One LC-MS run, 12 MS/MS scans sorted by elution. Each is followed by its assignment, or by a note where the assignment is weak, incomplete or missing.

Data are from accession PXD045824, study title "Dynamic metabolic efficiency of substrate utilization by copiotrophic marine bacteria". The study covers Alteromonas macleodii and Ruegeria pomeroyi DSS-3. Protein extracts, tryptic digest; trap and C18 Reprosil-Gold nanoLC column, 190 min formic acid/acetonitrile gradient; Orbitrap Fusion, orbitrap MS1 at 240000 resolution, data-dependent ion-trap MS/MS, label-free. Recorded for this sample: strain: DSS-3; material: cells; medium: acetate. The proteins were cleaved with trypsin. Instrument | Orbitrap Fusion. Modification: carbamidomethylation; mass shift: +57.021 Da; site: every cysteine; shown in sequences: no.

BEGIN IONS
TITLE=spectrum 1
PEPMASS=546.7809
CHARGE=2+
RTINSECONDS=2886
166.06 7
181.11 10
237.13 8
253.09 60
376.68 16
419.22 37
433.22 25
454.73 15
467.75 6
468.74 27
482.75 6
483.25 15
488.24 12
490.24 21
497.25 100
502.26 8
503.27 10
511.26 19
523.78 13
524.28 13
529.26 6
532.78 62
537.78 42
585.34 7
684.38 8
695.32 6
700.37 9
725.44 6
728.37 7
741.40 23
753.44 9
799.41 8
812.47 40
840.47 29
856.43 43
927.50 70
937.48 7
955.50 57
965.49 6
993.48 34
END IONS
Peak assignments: no ion series assigned
Matches: no confident match

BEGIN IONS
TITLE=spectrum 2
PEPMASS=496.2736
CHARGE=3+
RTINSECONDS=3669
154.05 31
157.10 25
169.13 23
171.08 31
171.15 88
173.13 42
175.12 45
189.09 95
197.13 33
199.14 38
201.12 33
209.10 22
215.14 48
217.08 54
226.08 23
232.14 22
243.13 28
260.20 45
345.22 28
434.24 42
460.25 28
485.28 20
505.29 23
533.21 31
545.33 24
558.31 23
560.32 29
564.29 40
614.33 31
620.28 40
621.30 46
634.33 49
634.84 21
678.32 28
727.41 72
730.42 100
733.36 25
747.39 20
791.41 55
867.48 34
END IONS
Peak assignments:
157.10 b2
260.20 y2
505.29 y9^2
Matches:
  GVYSAHQVSAQVIK (about even)

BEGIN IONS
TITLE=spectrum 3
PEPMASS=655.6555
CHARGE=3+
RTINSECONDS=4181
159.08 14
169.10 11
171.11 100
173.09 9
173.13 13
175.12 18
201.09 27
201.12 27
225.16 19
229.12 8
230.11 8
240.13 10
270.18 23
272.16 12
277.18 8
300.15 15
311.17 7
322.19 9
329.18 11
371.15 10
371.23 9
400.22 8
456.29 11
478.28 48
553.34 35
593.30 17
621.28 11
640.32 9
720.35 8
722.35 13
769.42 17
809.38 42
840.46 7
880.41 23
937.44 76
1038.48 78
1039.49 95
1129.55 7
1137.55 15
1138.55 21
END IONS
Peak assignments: no ion series assigned
Matches: unknown
Part of the spectrum fits: VAVTGASEDGVFR, charge 2, m/z 654.33; its peaks: b2 171.11, y1 175.12, b3 270.18, y2 322.19, b4 371.23, y4 478.28, y5 593.30, y6 722.35, y7 809.38, y8 880.41, y9 937.44, y10 1038.48, y11 1137.55

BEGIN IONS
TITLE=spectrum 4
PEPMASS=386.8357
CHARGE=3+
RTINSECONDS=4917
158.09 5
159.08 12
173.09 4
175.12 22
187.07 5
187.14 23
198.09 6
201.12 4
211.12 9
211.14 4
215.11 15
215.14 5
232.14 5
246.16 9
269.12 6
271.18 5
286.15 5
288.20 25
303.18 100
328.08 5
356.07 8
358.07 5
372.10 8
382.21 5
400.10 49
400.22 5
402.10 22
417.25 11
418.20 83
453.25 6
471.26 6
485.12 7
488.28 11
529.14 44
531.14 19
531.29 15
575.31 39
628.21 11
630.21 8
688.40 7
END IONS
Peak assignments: no ion series assigned
Matches: unidentified
Part of the spectrum fits: AAASGLLSAEIR, charge 3, m/z 386.89; its peaks: y1 175.12, y2 288.20, y3 417.25, b6 471.26, y4 488.28, y5 575.31, y6 688.40

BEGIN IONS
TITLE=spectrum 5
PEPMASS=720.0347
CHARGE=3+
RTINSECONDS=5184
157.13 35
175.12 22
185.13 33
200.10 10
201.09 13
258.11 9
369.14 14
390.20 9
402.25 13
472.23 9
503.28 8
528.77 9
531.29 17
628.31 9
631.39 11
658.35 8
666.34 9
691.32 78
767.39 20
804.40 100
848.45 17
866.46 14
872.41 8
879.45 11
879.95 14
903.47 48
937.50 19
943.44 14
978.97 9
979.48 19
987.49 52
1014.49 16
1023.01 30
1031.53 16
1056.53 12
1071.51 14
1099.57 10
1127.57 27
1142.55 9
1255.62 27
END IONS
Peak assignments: no ion series assigned
Matches: no peptide assigned

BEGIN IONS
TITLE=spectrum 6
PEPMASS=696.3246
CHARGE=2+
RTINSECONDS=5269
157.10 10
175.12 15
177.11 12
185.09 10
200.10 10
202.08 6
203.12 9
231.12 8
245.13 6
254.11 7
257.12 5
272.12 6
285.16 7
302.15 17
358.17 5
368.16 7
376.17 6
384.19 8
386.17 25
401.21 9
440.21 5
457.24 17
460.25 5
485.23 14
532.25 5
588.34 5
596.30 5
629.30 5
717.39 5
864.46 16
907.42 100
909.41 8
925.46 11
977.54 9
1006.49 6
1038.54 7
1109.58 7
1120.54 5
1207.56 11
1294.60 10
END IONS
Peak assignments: no ion series assigned
Matches: not identified

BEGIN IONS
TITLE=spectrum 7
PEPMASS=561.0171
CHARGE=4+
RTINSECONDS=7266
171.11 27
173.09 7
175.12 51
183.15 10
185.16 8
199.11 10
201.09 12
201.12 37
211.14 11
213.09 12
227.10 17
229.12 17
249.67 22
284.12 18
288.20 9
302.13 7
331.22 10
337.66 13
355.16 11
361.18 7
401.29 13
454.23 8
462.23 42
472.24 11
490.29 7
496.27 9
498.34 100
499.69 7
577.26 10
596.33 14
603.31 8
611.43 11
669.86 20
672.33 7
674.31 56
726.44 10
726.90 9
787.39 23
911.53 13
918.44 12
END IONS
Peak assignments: no ion series assigned
Matches: unassigned

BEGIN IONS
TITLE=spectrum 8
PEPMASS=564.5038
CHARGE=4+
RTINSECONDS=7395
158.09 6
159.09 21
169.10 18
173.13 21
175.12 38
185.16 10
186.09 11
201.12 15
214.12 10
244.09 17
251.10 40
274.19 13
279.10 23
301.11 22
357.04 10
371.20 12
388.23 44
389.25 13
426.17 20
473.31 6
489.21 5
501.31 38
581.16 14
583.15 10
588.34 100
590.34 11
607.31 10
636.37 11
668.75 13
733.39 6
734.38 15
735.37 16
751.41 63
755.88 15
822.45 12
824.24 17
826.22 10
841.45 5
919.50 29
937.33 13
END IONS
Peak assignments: no ion series assigned
Matches: no peptide assigned

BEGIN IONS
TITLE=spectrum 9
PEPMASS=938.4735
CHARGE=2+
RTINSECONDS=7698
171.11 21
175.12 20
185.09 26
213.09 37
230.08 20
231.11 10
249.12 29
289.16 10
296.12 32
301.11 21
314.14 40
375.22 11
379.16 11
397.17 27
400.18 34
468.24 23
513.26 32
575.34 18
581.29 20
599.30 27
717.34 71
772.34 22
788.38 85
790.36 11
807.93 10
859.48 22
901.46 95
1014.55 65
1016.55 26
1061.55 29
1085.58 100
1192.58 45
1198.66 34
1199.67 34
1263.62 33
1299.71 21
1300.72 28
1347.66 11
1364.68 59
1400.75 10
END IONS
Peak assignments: no ion series assigned
Matches: unknown

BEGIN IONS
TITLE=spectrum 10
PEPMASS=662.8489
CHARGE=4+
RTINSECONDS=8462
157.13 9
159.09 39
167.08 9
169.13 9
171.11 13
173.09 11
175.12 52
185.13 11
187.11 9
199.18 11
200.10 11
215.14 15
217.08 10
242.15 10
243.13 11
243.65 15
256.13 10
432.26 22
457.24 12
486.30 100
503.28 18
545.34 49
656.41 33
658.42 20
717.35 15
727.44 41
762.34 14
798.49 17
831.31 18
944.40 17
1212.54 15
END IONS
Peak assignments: no ion series assigned
Matches: unassigned

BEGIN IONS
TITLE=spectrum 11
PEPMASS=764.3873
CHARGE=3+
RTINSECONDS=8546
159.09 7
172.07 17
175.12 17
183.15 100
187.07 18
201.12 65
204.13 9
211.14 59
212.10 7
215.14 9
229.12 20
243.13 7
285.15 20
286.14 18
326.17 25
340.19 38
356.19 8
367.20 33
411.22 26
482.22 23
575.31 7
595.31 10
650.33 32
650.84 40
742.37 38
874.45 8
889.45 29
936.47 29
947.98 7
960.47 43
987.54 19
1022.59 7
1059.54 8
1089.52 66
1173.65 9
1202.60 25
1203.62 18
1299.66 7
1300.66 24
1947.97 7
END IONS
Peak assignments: no ion series assigned
Matches: unknown

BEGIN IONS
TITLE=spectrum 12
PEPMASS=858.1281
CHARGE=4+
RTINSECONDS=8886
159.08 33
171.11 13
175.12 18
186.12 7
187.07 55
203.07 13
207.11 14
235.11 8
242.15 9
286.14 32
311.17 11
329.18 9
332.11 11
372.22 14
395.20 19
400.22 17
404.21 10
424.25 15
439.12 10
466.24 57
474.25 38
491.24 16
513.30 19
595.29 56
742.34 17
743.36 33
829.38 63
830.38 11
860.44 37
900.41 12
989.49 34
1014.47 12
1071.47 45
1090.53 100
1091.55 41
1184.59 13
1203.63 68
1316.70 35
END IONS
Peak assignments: no ion series assigned
Matches: no confident match